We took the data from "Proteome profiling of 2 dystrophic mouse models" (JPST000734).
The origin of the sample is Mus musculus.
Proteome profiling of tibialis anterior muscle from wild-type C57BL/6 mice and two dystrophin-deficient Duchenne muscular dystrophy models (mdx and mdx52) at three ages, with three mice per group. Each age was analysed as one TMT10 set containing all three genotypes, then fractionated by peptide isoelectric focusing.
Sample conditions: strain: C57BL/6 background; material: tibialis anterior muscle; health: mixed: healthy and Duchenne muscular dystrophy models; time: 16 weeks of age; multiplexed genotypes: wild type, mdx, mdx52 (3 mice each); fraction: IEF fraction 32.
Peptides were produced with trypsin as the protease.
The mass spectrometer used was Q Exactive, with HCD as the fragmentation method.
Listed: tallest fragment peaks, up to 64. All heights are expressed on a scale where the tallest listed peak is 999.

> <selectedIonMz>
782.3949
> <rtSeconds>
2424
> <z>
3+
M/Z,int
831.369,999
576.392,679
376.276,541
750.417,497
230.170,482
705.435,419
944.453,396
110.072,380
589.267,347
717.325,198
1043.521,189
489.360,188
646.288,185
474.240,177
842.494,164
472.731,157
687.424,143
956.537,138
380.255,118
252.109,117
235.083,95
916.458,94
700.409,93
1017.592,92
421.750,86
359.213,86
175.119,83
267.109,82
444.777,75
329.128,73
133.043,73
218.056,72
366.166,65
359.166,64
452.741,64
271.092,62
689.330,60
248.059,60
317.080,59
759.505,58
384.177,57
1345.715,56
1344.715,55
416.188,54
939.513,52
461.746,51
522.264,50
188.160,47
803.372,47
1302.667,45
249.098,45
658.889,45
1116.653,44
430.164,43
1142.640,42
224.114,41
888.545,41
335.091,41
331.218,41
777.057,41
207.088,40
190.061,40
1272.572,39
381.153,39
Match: [+229.1629]-EDDGANIVC[+57.0215]SVNHESLK[+229.1629] [probable]
Modifications: a TMT 6/10/11-plex tag on the N-terminus, carbamidomethylation on C9 and a TMT 6/10/11-plex tag on K17; Formula: C92[13C]8H163N25[15N]2O35S; Precursor mass error: -4.5 ppm; Organism: Mus musculus; Observed mass: 2344.163 Da
Assignments: 110.07 is imm(H), 133.04 is imm(C(cam)), 224.11 is internal NH-CO, 230.17 is tag ion, 249.10 is internal HE-H2O, 252.11 is internal NH, 267.11 is internal HE, 331.22 is a1, 359.21 is b1, 376.28 is y1, 381.15 is internal NHE, 421.75 is y5^2+, 474.24 is b2, 489.36 is y2, 576.39 is y3, 589.27 is b3, 646.29 is b4, 687.42 is y4-H2O, 689.33 is a5, 705.44 is y4, 717.33 is b5, 803.37 is a6, 831.37 is b6, 842.49 is y5, 916.46 is a7, 939.51 is y6-NH3, 944.45 is b7, 956.54 is y6, 1043.52 is b8, 1142.64 is y8, 1272.57 is b10-H2O, 1302.67 is y9